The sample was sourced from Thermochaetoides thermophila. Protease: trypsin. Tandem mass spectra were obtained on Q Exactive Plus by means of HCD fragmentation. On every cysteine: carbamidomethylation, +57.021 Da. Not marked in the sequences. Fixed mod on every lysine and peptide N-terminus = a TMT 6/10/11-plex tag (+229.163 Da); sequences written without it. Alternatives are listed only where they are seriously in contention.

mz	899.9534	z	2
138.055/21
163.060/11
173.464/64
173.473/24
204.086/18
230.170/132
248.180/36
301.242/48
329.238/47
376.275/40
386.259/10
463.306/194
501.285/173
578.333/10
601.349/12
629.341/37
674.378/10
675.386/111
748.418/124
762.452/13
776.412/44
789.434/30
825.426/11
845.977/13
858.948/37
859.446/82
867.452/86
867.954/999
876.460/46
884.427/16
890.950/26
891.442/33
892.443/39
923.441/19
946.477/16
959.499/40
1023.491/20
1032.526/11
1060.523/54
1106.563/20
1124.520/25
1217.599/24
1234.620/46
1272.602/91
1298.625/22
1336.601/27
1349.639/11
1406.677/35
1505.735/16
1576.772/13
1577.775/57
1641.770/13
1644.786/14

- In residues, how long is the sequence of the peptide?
  A total of 12 residues.

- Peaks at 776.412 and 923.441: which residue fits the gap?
  Difference 147.029, in line with methionine (M) with oxidation (residue mass 147.035).

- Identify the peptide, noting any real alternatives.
  - VGDQFM[Oxidation]SNPDSK - near certain

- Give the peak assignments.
  intact tag (230.170) | a1 (301.242) | b1 (329.238) | y1 (376.275) | b2 (386.259) | y2 (463.306) | b3 (501.285) | y3 (578.333) | a4 (601.349) | b4 (629.341) | y4 (675.386) | a5 (748.418) | b5 (776.412) | y5 (789.434) | b6-64 (859.446) | prec-64^2 (867.954) | y6 (876.460) | prec-18^2 (890.950) | prec-17^2 (891.442) | b6 (923.441) | b7-64 (946.477) | y7-64 (959.499) | y7 (1023.491) | b8-64 (1060.523) | y8-64 (1106.563) | b8 (1124.520) | y9-64 (1234.620) | b10-64 (1272.602) | y9 (1298.625) | b10 (1336.601) | y11-64 (1406.677)

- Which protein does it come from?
  Pyrroloquinoline quinone-dependent pyranose dehydrogenase beta-propeller domain-containing protein (CTHT_0041120, G0SA61, Chaetomium thermophilum), residues 339 to 350.

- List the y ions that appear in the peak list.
  y1, y2, y3, y4, y5, y6, y7 and y9.

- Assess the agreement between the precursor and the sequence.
  Theoretical m/z = 899.9559, thus error = -2.8 ppm.

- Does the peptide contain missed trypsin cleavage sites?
  Zero missed sites.